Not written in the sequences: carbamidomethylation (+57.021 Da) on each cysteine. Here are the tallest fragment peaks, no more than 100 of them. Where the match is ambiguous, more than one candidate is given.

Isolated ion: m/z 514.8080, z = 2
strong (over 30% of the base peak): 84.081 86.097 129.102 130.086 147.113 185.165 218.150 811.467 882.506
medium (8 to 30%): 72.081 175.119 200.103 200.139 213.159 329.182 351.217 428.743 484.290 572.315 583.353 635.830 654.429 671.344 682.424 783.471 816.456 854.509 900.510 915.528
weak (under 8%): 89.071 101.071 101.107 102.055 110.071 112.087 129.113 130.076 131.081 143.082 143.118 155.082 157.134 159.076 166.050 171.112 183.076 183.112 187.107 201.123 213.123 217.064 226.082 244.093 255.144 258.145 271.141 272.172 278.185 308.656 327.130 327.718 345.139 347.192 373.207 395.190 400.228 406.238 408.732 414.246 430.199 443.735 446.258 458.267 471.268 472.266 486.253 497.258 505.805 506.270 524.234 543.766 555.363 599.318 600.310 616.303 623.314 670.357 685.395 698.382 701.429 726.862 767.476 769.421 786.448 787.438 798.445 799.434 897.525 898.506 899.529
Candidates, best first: {"IVDRVVEAK": "firm"}
Molecular formula: C45H81N13O14; Calculated monoisotopic mass: 1027.6026 Da; Precursor mass error: -1.1 ppm; Bonds covered: 8 of 8; Protein: Electron transfer flavoprotein alpha-subunit (Alpha-ETF) (Electron transfer flavoprotein large subunit) (ETFLS) (FRAAL5877, Q0RDG7); Taxon: Frankia alni; Residues whose order the peaks leave open: none
Marked peaks:
147.11 y1
218.15 y2
347.19 y3
446.26 y4
701.43 y6
351.22 y6++
816.46 y7
408.73 y7++
915.53 y8
458.27 y8++
213.16 b2
484.29 b4
583.35 b5
682.42 b6
811.47 b7
406.24 b7++
882.51 b8
129.10 y1-H2O
130.09 y1-NH3
200.14 y2-H2O
201.12 y2-NH3
329.18 y3-H2O
798.45 y7-H2O
799.43 y7-NH3
897.53 y8-H2O
898.51 y8-NH3
185.17 a2
555.36 a5
654.43 a6
783.47 a7
854.51 a8
505.81 p-H2O++
72.08 imm(V)
84.08 imm(K-NH3)
86.10 imm(L/I)
101.11 imm(K)
102.06 imm(E)
112.09 imm(R-NH3)
129.11 imm(R)

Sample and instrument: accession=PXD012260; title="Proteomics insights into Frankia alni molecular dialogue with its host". Sample from Frankia alni ACN14a. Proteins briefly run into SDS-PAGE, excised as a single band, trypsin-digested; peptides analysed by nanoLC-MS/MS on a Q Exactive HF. Experimental condition: strain: ACN14a. Proteins were cut into peptides with trypsin.